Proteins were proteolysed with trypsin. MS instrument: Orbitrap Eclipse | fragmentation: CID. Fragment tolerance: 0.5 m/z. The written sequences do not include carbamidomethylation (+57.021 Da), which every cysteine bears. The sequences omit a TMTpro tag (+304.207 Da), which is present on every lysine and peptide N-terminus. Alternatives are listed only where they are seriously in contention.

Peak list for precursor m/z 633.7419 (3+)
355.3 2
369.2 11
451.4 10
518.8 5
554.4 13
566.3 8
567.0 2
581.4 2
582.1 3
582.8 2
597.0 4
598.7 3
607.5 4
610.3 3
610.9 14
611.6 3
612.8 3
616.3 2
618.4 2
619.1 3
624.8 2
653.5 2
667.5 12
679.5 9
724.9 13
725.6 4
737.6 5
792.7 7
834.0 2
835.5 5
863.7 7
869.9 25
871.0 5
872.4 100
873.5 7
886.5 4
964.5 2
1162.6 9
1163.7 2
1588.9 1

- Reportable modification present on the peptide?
  No modification to report.

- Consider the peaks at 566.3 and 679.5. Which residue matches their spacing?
  It works out to 113.2, which fits leucine or isoleucine (L/I) (residue mass 113.1).

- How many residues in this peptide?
  The peptide is 9 residues long.

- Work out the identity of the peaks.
  m/z 369.2: b(1)++
m/z 451.4: y(1)+
m/z 518.8: b(4)++
m/z 554.4: b(5)++
m/z 566.3: y(2)+
m/z 582.1: y(8)++
m/z 610.9: b(6)++
m/z 667.5: b(7)++
m/z 679.5: y(3)+
m/z 724.9: b(8)++
m/z 737.6: b(1)+
m/z 792.7: y(4)+
m/z 863.7: y(5)+
m/z 1162.6: y(8)+
m/z 1163.7: y(8)+ isotope

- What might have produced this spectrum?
  KPTTALLDK, probability 99%

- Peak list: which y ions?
  y1, y2, y3, y4, y5 and y8.

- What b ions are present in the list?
  b1, b4, b5, b6, b7 and b8.